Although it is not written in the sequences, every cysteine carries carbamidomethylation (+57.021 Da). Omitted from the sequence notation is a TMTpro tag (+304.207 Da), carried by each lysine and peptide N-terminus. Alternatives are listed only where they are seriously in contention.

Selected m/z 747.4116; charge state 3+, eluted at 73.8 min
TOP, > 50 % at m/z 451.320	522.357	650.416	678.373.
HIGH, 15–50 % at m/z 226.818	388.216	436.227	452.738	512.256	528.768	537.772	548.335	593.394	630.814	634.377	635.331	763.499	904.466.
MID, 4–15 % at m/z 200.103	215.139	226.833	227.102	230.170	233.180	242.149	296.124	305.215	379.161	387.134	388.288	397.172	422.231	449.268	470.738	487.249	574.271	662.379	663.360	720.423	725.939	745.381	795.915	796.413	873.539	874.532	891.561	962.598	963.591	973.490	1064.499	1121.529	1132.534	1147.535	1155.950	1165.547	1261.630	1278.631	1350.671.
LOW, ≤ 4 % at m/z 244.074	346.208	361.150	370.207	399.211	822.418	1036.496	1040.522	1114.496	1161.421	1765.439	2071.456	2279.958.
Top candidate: GSVNP[Oxidation]ECTLAQLGAAK
Certainty: 55%
Precursor neutral mass: 2239.213 Da
Explained peaks: GAA internal at 200.103, LGA internal at 242.149, cleaved tag at 305.215, AQLG internal at 370.207, b2 at 449.268, y1 at 451.320, y2 at 522.357, b3 at 548.335, y3 at 593.394, y4 at 650.416, b4 at 662.379, y5 at 763.499, y6-NH3 at 874.532, y6 at 891.561, b6 at 904.466, y7 at 962.598, b7 at 1064.499, b8-H2O at 1147.535, b8 at 1165.547, b9 at 1278.631

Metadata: The proteins underwent trypsin digestion. The instrument in this experiment was Orbitrap Fusion Lumos.